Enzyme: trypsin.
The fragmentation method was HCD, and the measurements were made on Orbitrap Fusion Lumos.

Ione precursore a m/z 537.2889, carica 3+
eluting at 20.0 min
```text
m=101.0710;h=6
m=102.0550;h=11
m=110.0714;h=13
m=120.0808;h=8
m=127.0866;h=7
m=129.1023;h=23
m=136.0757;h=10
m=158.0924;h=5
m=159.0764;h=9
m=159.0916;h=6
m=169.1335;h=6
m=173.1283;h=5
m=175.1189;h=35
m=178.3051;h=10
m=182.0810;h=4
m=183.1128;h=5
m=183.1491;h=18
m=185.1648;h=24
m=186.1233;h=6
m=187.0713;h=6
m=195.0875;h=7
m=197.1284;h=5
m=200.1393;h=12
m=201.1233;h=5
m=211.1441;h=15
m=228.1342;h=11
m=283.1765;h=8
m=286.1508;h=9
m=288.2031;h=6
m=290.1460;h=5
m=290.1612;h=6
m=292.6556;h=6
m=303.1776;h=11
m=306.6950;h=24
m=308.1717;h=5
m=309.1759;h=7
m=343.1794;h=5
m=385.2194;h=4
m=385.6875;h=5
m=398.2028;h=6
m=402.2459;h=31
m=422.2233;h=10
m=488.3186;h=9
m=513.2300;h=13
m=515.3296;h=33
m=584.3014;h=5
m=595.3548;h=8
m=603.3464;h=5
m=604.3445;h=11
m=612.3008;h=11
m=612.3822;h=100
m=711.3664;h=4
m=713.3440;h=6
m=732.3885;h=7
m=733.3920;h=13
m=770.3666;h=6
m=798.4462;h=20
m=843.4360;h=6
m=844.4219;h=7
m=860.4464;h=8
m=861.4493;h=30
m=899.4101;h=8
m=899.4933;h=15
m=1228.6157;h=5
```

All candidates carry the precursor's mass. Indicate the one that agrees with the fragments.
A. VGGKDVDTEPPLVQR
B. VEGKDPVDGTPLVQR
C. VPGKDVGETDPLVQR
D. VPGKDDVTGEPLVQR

D = VPGKDDVTGEPLVQR.

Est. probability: 99%
Assignments:
mz,ion
101.07,imm Q
102.06,imm E
158.09,y1-NH3+
159.08,internal-TG
169.13,a2+
173.13,internal-VT-CO
175.12,y1+
183.11,b4-NH3++
183.15,internal-PL-CO
186.12,internal-GK
187.07,internal-GE
197.13,b2+
200.14,internal-VQ-CO
201.12,internal-VT
211.14,internal-PL
228.13,internal-VQ
283.18,internal-PGK
286.15,y2-NH3+
303.18,y2+
306.70,y5++
385.22,y3-NH3+
398.20,internal-PGKD
402.25,y3+
513.23,internal-PGKDD
515.33,y4+
584.30,a6+
595.35,y5-NH3+
612.30,b6+
612.38,y5+
711.37,b7+
798.45,y7+
899.49,y8+
1228.62,y11+
Probable second peptide in the scan: VIQEDTVIR/2 at m/z 536.80, with y2+ 288.20, y4+ 488.32, y5+ 603.35, y6+ 732.39, y7+ 860.45